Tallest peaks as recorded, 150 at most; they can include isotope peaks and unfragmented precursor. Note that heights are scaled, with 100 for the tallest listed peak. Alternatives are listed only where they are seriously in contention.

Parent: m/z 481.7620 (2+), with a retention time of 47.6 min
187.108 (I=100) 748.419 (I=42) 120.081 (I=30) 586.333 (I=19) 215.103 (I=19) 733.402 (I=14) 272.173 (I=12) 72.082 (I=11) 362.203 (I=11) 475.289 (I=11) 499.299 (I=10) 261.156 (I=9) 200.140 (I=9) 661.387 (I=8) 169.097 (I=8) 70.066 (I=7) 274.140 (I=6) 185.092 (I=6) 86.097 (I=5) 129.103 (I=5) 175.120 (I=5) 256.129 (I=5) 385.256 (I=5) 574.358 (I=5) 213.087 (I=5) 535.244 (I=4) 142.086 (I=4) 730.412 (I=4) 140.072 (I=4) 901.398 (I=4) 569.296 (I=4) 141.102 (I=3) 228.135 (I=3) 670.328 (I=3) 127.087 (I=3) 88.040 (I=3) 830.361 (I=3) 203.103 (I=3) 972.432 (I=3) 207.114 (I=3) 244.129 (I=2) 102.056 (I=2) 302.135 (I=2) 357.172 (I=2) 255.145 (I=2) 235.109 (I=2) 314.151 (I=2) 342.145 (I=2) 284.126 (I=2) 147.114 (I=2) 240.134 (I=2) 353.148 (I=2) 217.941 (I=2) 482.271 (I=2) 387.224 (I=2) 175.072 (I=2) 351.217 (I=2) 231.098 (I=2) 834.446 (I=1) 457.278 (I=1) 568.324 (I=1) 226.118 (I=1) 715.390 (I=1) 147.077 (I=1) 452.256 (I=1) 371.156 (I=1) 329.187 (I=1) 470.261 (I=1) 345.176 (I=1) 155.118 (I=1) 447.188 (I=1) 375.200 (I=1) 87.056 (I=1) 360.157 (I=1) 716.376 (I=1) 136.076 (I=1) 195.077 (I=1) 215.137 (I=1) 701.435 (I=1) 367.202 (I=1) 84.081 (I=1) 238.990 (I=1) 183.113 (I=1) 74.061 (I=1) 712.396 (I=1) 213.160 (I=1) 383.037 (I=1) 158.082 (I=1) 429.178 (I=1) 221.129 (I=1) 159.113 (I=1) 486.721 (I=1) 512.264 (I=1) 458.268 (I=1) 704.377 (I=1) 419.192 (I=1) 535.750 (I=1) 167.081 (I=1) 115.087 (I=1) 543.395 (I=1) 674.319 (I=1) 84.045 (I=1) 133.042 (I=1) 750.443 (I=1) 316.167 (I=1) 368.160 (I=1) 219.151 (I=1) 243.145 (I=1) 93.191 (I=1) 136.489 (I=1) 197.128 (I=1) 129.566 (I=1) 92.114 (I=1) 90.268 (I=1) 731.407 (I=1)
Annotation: 147.114 y1 +K, 261.156 y2 +N, 362.203 y3 +T, 475.289 y4 +L, 574.358 y5 +V, 661.387 y6 +S, 748.419 y7 +S, 215.103 b2 +DV, 302.135 b3 +S, 129.103 y1-H2O, 243.145 y2-H2O, 244.129 y2-NH3, 345.176 y3-NH3, 457.278 y4-H2O, 730.412 y7-H2O, 284.126 b3-H2O, 371.156 b4-H2O, 88.040 a1, 187.108 a2, 274.140 a3, 147.077 SS-CO internal, 175.072 SS internal, 197.128 LT-H2O internal, 213.160 VL internal, 215.137 LT internal, 387.224 SSVL internal, 72.082 imm V, 74.061 imm T, 84.081 imm K-NH3, 86.097 imm L/I, 87.056 imm N
Top candidate: DVSSVLTNK
Match probability: 0.99
Formula: C40H71N11O16
Theoretical neutral mass: 961.5080 Da
Explained intensity: 53%
Bonds covered: 7 of 8
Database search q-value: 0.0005
Organism: Homo sapiens
Residues the ladder does not order: D1-V2

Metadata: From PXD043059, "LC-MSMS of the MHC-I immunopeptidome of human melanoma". Species of origin: Homo sapiens. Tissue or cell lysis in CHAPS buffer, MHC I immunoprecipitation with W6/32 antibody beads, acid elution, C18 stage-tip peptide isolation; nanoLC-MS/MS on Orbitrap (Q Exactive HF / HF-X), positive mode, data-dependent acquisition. Experimental condition: extract: MHC class I immunoprecipitated peptides. The peptides went into the measurement without being digested by a protease.